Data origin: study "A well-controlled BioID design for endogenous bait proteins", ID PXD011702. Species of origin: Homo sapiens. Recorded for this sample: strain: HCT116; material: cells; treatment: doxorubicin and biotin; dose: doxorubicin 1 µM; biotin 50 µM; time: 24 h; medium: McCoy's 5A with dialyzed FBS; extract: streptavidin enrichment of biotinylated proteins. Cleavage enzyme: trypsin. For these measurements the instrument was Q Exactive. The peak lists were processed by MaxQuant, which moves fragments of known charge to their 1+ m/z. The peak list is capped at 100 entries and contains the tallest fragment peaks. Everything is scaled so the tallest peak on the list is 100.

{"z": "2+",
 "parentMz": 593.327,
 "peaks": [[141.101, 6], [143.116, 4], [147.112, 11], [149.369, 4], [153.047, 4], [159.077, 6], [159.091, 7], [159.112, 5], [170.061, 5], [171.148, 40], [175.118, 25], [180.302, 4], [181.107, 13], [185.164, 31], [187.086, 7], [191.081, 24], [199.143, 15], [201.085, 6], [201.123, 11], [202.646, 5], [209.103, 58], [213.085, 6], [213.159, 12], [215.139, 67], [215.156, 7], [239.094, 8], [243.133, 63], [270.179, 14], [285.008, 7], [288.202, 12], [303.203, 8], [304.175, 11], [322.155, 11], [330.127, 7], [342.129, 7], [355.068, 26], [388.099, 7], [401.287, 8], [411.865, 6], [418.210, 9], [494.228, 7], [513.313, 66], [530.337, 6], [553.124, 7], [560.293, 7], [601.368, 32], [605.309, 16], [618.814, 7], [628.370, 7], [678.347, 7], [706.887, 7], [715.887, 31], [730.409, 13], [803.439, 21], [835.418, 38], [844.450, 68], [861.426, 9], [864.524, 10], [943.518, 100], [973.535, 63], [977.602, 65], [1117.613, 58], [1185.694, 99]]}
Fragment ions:
mz,ion
175.118,y1
215.139,a2
243.133,b2
288.202,y2
330.127,int EAE
401.287,y3
601.368,y5
730.409,y6
844.450,y7
943.518,y8
Suggested sequence: LEVNEAELLR
Conf.: 0.99
Monoisotopic mass: 1184.6401 Da | Share of listed intensity explained: 30% | Bond coverage: 7 of 9 | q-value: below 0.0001 | Taxon: Homo sapiens | Order not shown by the fragments: L1-E2, A6-E7